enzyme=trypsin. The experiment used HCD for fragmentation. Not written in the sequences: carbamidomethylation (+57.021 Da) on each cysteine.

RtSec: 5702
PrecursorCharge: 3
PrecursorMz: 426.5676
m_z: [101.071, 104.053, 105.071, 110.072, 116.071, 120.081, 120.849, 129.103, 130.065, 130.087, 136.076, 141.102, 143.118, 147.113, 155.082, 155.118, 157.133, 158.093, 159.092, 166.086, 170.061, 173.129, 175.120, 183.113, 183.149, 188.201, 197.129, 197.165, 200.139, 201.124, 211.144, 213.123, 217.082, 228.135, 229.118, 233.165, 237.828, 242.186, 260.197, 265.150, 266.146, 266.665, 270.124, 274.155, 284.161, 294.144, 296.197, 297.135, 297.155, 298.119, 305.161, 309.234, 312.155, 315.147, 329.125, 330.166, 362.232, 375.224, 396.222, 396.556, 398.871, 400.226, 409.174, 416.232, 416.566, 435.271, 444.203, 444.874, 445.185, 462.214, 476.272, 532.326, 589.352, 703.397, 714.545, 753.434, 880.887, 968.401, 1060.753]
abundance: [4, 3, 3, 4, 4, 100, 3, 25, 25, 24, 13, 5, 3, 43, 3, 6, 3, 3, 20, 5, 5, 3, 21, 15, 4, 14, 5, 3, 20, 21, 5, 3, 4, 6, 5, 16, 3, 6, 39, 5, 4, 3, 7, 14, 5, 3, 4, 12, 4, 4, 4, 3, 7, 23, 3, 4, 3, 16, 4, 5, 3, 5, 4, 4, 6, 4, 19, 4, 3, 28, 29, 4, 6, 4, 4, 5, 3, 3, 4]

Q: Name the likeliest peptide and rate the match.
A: QWFINITDIK
Posterior probability: 99%

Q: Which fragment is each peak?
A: 101.071: a1, 120.081: imm. F, 129.103: y1-H2O, 130.087: y1-NH3, 147.113: y1, 159.092: imm. W, 200.139: internal-IN-CO, 201.124: internal-DI-CO, 217.082: internal-TD, 228.135: internal-IN, 229.118: internal-DI, 242.186: y2-H2O, 260.197: y2, 297.135: b2-H2O, 298.119: b2-NH3, 312.155: internal-ITD-H2O, 315.147: b2, 330.166: internal-ITD, 375.224: y3, 444.203: b3-H2O, 445.185: b3-NH3, 462.214: b3, 476.272: y4, 589.352: y5, 703.397: y6

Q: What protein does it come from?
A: Isoleucine--tRNA ligase, mitochondrial (IARS2, Q9NSE4), residues 480 to 489.

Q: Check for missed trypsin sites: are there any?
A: There are none.